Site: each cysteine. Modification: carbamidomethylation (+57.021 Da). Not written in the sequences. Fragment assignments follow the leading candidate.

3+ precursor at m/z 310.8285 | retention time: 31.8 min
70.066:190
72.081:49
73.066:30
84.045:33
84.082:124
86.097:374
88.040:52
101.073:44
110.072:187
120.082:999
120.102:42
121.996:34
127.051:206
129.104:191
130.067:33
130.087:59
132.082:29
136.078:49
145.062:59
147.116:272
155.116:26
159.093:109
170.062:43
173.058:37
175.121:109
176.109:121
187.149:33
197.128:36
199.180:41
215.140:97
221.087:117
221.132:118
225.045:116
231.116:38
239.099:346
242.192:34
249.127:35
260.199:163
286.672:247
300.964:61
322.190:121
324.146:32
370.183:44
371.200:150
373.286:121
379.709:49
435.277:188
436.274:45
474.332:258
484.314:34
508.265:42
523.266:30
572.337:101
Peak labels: 175.121: y1 +R, 322.190: y2 +F, 435.277: y3 +L, 572.337: y4 +H, 286.672: y4^2, 379.709: y5^2 +W, 173.058: b2 +GD, 371.200: y5-NH3^2, 145.062: a2, 324.146: WH internal, 86.097: imm L/I, 88.040: imm D, 110.072: imm H, 120.082: imm F, 159.093: imm W
Candidate: GDWHLFR (firm)
Monoisotopic mass: 929.4508 Da
Error: +13.8 ppm
Intensity explained: 45%
Bond coverage: 5 of 6
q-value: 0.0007
Protein: Kinase D-interacting substrate of 220 kDa (KIDINS220, Q9ULH0)
Location: 1264-1270
Species: Homo sapiens
Neutral mass: 929.464 Da
Termini: one end was not made by the enzyme
Stretches of unproven order: G1-D2

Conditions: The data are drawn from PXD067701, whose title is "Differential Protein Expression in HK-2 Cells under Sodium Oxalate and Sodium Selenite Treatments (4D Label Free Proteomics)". Source species: Homo sapiens. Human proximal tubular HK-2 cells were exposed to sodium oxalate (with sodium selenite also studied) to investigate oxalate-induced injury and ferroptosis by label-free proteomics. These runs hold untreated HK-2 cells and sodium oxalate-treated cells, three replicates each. The sample: strain: HK-2; material: cells. Cleaved with trypsin. Which instrument and fragmentation? Q Exactive and HCD.